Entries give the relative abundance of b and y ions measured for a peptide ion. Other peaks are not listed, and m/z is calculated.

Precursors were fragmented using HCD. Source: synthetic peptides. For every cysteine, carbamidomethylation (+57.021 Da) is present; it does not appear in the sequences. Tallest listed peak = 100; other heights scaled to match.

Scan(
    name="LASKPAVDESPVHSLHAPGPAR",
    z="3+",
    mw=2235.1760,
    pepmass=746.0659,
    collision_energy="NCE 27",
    peak_list={175.119: (2, "y1"), 272.160: (5, "b3"), 400.255: (2, "b4"), 497.283: (8, "y5"), 521.781: (7, "y10++"), 568.320: (8, "y6"), 663.357: (4, "y13++"), 666.351: (4, "b13++"), 705.379: (8, "y7"), 709.867: (5, "b14++"), 727.879: (7, "y14++"), 785.392: (7, "y15++"), 818.463: (4, "y8"), 834.926: (5, "y16++"), 870.457: (10, "b17++"), 905.495: (8, "y9"), 918.984: (100, "b18++"), 983.019: (2, "y19++"), 1026.535: (6, "y20++"), 1042.554: (5, "y10"), 1238.675: (3, "y12")}
)

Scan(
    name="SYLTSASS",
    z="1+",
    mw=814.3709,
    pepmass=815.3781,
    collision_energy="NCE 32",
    peak_list={193.082: (15, "y2"), 251.103: (100, "b2"), 264.119: (4, "y3"), 364.187: (50, "b3"), 452.199: (10, "y5"), 465.234: (25, "b4"), 623.304: (6, "b6")}
)

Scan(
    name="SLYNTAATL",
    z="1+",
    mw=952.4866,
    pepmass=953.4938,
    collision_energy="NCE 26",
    peak_list={201.123: (16, "b2"), 233.150: (11, "y2"), 304.187: (7, "y3"), 364.187: (24, "b3"), 375.224: (3, "y4"), 476.271: (19, "y5"), 478.230: (29, "b4"), 579.277: (100, "b5"), 590.314: (13, "y6"), 650.314: (93, "b6"), 721.352: (91, "b7"), 753.378: (20, "y7"), 822.399: (70, "b8")}
)

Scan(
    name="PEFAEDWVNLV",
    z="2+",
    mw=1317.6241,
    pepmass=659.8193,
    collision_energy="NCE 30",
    peak_list={118.086: (14, "y1"), 227.103: (38, "b2"), 231.170: (68, "y2"), 374.171: (32, "b3"), 445.208: (20, "b4"), 574.251: (54, "b5"), 689.278: (98, "b6"), 875.357: (100, "b7"), 974.425: (51, "b8"), 1088.468: (44, "b9")}
)

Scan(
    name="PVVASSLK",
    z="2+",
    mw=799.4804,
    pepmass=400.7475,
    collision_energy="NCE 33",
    peak_list={147.113: (33, "y1"), 197.128: (68, "b2"), 260.197: (20, "y2"), 296.197: (11, "b3"), 347.229: (19, "y3"), 367.234: (5, "b4"), 434.261: (29, "y4"), 454.266: (2, "b5"), 505.298: (43, "y5"), 541.298: (2, "b6"), 604.366: (100, "y6"), 703.435: (39, "y7")}
)

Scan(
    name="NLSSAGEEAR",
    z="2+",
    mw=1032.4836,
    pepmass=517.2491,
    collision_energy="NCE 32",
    peak_list={175.119: (4, "y1"), 228.134: (26, "b2"), 246.156: (8, "y2"), 315.166: (4, "b3"), 375.199: (4, "y3"), 504.241: (2, "y4"), 561.263: (19, "y5"), 632.300: (14, "y6"), 719.332: (31, "y7"), 806.364: (100, "y8"), 919.448: (1, "y9")}
)